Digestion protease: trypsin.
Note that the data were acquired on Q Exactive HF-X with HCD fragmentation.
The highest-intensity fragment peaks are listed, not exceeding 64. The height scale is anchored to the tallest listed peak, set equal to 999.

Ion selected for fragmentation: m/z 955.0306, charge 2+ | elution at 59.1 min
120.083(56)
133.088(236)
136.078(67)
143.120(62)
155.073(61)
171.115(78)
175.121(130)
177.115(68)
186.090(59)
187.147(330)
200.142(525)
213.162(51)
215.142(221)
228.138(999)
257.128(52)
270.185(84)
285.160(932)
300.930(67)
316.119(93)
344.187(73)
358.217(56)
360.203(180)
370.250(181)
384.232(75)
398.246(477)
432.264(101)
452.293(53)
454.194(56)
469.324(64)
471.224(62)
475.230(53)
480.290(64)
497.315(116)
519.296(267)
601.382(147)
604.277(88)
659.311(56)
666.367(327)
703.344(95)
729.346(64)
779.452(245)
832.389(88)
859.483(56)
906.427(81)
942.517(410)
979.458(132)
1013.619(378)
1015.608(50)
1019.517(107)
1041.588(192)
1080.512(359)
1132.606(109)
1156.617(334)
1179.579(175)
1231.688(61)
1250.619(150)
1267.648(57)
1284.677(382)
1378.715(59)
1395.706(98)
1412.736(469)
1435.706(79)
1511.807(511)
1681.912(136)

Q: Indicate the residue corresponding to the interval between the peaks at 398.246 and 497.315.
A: The difference is 99.069, which corresponds to valine (V), residue mass 99.068.

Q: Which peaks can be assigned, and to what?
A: [(120.083, "imm. F"), (136.078, "imm. Y"), (143.120, "internal IG-CO"), (171.115, "internal IG"), (175.121, "y(1)"), (200.142, "a(2)"), (213.162, "internal IV"), (228.138, "b(2)"), (257.128, "internal QQ"), (270.185, "internal GIV"), (285.160, "b(3)"), (358.217, "y(3)-NH3"), (370.250, "a(4)"), (398.246, "b(4)"), (432.264, "y(4)"), (471.224, "internal VQQD"), (480.290, "b(5)-NH3"), (497.315, "b(5)"), (519.296, "y(5)"), (666.367, "y(6)"), (779.452, "y(7)"), (942.517, "y(8)"), (1041.588, "y(9)"), (1156.617, "y(10)"), (1267.648, "y(11)-NH3"), (1284.677, "y(11)"), (1395.706, "y(12)-NH3"), (1412.736, "y(12)"), (1511.807, "y(13)"), (1681.912, "y(15)")]

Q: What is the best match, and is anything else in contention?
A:
* NIGIVQQDVYLFSGTVR (firm, 99%)